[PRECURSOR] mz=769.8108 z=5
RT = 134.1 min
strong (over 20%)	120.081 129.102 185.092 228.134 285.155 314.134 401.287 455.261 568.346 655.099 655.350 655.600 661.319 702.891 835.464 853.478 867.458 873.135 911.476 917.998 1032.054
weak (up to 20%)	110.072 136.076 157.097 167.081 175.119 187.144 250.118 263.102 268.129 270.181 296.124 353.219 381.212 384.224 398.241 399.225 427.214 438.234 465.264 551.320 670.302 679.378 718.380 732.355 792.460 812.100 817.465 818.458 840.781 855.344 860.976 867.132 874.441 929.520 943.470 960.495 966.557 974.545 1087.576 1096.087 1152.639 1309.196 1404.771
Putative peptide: INGIVAPSTIFDPSELQDLNSTKPQLHHIYDLIR (very high)
Mods: none; Error: +0.4 ppm; Backbone bonds with an ion: 22 of 33; Species: Mus musculus; Observed mass: 3844.018 Da
Interpreted peaks:
175.119  y1+
401.287  y3+
679.378  y5+
792.460  y6+
929.520  y7+
465.264  y7++
1404.771  y11+
702.891  y11++
817.465  y13++
860.976  y14++
917.998  y15++
974.545  y16++
1032.054  y17++
1096.087  y18++
1152.639  y19++
840.781  y21+++
1309.196  y22++
873.135  y22+++
911.476  y23+++
960.495  y24+++
228.134  b2+
285.155  b3+
398.241  b4+
568.346  b6+
853.478  b9+
966.557  b10+
1087.576  y18-NH3++
268.129  b3-NH3+
381.212  b4-NH3+
551.320  b6-NH3+
835.464  b9-H2O+
157.097  int PS-CO
167.081  int PS-H2O
185.092  int PS
263.102  int FD
270.181  int GIV
296.124  int PSE-H2O
314.134  int PSE
384.224  int NGIV
399.225  int PSTI
455.261  int TKPQ
661.319  int PSTIFD
670.302  int PSELQD
110.072  immonium H
120.081  immonium F
136.076  immonium Y

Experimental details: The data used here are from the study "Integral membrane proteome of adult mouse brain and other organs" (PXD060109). Taxonomy: Mus musculus. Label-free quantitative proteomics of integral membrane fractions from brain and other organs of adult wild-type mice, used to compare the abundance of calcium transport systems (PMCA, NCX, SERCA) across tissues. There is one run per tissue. Experimental condition: genotype: wild type; material: kidney; extract: integral membrane fraction (carbonate-extracted); time: adult. The digesting enzyme was trypsin.